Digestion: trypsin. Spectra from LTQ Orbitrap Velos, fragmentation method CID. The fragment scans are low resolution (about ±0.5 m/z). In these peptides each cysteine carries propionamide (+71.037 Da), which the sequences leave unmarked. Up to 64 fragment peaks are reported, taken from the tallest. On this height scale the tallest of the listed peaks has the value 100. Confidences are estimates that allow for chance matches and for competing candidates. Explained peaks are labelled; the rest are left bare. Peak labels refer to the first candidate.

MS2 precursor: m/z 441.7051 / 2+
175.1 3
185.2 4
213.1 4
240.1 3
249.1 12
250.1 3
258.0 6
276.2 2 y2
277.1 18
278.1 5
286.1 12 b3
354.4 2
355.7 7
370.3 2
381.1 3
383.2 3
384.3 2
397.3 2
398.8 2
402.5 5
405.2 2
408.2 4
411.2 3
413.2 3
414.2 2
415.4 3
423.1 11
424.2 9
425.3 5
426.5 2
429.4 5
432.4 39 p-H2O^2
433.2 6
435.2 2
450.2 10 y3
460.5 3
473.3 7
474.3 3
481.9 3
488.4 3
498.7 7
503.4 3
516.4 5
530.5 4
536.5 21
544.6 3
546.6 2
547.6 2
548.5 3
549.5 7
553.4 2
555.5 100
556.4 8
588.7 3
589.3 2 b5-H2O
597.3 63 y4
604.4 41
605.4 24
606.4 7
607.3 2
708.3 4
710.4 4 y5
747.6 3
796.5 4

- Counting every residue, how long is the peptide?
  It has 7 residues.

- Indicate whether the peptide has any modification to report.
  No modifications to list.

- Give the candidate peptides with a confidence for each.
  DGLFCEK
Probability: 98%

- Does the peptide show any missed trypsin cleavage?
  No missed sites.

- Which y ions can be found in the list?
  y2, y3, y4 and y5.

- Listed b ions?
  b3.

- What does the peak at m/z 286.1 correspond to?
  m/z 286.1 represents b3, namely the first 3 residues (DGL), charge 1+.